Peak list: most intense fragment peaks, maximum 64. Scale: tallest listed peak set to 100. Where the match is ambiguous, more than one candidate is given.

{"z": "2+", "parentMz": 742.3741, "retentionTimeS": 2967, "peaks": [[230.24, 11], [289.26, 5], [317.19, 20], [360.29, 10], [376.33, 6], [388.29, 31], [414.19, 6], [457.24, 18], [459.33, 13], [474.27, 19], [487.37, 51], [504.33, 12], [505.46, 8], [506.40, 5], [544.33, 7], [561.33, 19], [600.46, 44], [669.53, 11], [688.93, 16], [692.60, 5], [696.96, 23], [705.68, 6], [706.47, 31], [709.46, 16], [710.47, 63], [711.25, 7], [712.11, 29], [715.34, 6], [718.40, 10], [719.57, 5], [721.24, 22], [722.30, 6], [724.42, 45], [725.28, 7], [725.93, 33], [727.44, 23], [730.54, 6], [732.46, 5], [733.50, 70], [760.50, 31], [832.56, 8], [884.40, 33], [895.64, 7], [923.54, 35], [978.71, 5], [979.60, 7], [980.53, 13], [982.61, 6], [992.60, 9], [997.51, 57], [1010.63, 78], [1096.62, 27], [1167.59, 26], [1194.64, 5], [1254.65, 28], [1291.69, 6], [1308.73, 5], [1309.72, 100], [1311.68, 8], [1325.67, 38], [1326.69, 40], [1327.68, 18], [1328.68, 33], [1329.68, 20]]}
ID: [+229.1629]-SAVLC[+57.0215]YSPSDR
Conf.: confident, 99%
PTMs: a TMT 6/10/11-plex tag on the N-terminus and carbamidomethylation on C5
Intensity explained: 59%
Bond coverage: 9 of 10
From protein: Ankyrin repeat and LEM domain-containing protein 2 (ANKLE2, Q86XL3)
Residues whose order the peaks leave open: P8-S9
Explained peaks:
474.27: y4
561.33: y5
724.42: y6
884.40: y7
997.51: y8
1096.62: y9
1167.59: y10
317.19: b1
388.29: b2
487.37: b3
600.46: b4
760.50: b5
923.54: b6
1010.63: b7
1194.64: b9
1309.72: b10
457.24: y4-NH3
544.33: y5-NH3
979.60: y8-H2O
980.53: y8-NH3
992.60: b7-H2O
1291.69: b10-H2O
289.26: a1
360.29: a2
459.33: a3
732.46: a5
895.64: a6
982.61: a7
733.50: parent-H2O^2+
725.28: y6 iso1

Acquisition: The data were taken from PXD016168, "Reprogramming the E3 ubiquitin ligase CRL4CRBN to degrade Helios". This sample is of Homo sapiens origin. Sample details: run type: fraction series; strain: Jurkat; material: cells; health: T-cell acute lymphoblastic leukemia cell line; time: 4 hours; tmt channels: vehicle (DMSO) x3, ALV1 1 µM, ALV2 1 µM; fraction: 24. Proteins were subjected to digestion with trypsin. Instrument and fragmentation method: Orbitrap Fusion Lumos, CID. Fragment tolerance: 0.5 m/z.